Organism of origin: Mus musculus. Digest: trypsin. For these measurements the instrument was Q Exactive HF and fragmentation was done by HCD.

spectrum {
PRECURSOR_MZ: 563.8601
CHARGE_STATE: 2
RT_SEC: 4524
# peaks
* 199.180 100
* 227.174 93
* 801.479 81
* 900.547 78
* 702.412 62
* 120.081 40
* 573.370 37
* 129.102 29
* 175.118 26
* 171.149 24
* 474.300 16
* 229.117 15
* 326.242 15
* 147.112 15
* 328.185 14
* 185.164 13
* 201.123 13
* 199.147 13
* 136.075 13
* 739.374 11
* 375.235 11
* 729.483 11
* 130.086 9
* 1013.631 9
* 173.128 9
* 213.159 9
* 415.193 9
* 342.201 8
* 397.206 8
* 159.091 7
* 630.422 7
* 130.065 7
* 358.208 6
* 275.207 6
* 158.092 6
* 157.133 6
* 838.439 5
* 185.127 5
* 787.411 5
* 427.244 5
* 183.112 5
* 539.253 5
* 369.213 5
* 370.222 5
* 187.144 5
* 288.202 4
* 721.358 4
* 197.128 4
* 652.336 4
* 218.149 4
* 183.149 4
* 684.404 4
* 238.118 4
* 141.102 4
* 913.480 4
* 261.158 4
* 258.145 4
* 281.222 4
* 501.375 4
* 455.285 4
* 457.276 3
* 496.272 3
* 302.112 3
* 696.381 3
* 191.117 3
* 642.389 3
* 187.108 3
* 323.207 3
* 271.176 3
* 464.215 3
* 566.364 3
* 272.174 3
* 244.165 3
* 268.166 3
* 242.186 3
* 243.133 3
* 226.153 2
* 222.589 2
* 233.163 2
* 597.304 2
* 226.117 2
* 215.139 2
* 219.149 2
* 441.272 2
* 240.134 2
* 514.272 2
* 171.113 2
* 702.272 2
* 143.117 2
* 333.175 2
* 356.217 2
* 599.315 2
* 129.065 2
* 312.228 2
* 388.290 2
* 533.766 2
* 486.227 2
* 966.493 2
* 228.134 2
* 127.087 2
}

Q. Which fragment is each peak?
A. 158.092 y1-NH3, 173.128 internal-SL-CO, 175.118 y1, 183.112 internal-SL-H2O, 185.164 internal-LV-CO, 187.108 internal-VS, 199.180 a2, 201.123 internal-SL, 213.159 internal-LV, 227.174 b2, 229.117 internal-VE, 271.176 y2-NH3, 288.202 y2, 312.228 internal-LVV, 326.242 b3, 328.185 internal-VVE, 358.208 y3-NH3, 375.235 y3, 441.272 internal-LVVE, 457.276 y4-NH3, 474.300 y4, 573.370 y5, 684.404 y6-H2O, 702.412 y6, 801.479 y7, 900.547 y8, 1013.631 y9

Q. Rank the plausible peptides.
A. LLVVEVVSLR
How sure: 0.99

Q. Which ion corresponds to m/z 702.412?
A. m/z 702.412: y6, the last 6 residues (EVVSLR), charge 1+.

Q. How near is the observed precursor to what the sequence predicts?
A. Compared with the calculated m/z (563.8633), the error amounts to -5.8 ppm.

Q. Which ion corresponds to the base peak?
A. What appears at m/z 199.180 is a2, namely the first 2 residues (LL), charge 1+, minus CO.

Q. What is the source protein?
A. Testis-expressed protein 19.2 (Tex19.2, Q9D5S1), residues 294 to 303.